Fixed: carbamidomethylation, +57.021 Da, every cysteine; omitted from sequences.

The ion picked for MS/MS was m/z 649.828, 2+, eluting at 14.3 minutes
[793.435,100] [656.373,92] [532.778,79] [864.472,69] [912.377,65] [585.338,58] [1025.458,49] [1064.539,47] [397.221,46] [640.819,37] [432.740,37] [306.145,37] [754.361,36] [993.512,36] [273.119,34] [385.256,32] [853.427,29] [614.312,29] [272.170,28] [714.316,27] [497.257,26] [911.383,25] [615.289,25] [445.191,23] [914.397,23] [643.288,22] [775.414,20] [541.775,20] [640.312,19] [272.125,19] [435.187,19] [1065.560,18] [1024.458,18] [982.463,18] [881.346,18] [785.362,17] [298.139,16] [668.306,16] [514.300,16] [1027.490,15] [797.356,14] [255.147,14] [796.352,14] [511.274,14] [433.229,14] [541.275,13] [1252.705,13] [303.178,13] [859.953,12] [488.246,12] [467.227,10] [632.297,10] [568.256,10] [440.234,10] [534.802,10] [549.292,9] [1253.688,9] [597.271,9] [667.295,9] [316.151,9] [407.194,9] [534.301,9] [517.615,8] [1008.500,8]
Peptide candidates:
- AYAEAHAAELPR: 99%
Mods: none; Elemental formula: C57H87N17O18; Theoretical neutral mass: 1297.6415 Da; Explained intensity: 61%; Backbone bonds with an ion: 10 of 11; Source protein: Carboxypeptidase Q (MXAN_0100, Q1DG40); Order not fixed by the main ion series: P11-R12
Peak labels:
[793.435,100] [y7] [656.373,92] [y6] [532.778,79] [y10^2+] [864.472,69] [y8] [912.377,65] [unknown] [585.338,58] [y5] [1025.458,49] [unknown] [1064.539,47] [y10] [397.221,46] [y7^2+] [640.819,37] [precursor-H2O^2+] [432.740,37] [y8^2+] [306.145,37] [b3] [754.361,36] [unknown] [993.512,36] [y9] [273.119,34] [unknown] [385.256,32] [y3] [853.427,29] [unknown] [614.312,29] [y11^2+] [272.170,28] [y2] [714.316,27] [b7] [497.257,26] [y9^2+] [911.383,25] [unknown] [615.289,25] [a6] [445.191,23] [unknown] [914.397,23] [b9] [643.288,22] [b6] [775.414,20] [y7-H2O] [541.775,20] [unknown] [640.312,19] [unknown] [272.125,19] [int(AEA)] [435.187,19] [b4] [1065.560,18] [unknown] [1024.458,18] [unknown] [982.463,18] [unknown] [881.346,18] [unknown] [785.362,17] [b8] [298.139,16] [unknown] [668.306,16] [unknown] [514.300,16] [y4] [1027.490,15] [b10] [797.356,14] [unknown] [255.147,14] [y2-NH3] [796.352,14] [unknown] [511.274,14] [unknown] [433.229,14] [unknown] [541.275,13] [unknown] [1252.705,13] [unknown] [303.178,13] [unknown] [859.953,12] [unknown] [488.246,12] [y9-H2O^2+] [467.227,10] [unknown] [632.297,10] [unknown] [568.256,10] [unknown] [440.234,10] [unknown] [534.802,10] [unknown] [549.292,9] [unknown] [1253.688,9] [unknown] [597.271,9] [unknown] [667.295,9] [unknown] [316.151,9] [unknown] [407.194,9] [a4] [534.301,9] [unknown] [517.615,8] [unknown] [1008.500,8] [unknown]
Probable co-eluting peptide: SGQLDEAEYER/2 at m/z 648.79, with b3 273.119, y3 467.227, y6 796.352, y8 1024.458

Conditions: Sample species: Myxococcus xanthus DK 1622. Sample details: strain: DK1622 background; material: cells. Enzyme: trypsin. Spectra were acquired by HCD fragmentation; the instrument was Orbitrap Exploris 480.